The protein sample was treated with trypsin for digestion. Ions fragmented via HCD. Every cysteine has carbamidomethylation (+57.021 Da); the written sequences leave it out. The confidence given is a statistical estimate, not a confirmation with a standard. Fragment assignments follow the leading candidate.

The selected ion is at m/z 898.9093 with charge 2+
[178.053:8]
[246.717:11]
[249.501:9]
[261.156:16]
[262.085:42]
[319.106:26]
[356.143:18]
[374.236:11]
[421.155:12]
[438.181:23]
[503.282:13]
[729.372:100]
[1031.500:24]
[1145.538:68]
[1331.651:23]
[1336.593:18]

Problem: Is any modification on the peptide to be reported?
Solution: Yes, as follows: oxidation on M1.

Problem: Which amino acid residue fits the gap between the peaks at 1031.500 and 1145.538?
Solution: The peaks are 114.038 apart, matching asparagine (N) with residue mass 114.043.

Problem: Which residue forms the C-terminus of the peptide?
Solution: K, lysine.

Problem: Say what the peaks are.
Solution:
m/z 261.156: y2
m/z 262.085: b2
m/z 319.106: b3
m/z 356.143: PEE internal
m/z 374.236: y3
m/z 503.282: y4
m/z 729.372: y6
m/z 1031.500: y9
m/z 1145.538: y10
m/z 1331.651: y12

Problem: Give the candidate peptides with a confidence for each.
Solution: M[+15.9949]NGFSVNSTNPEEINK [99%]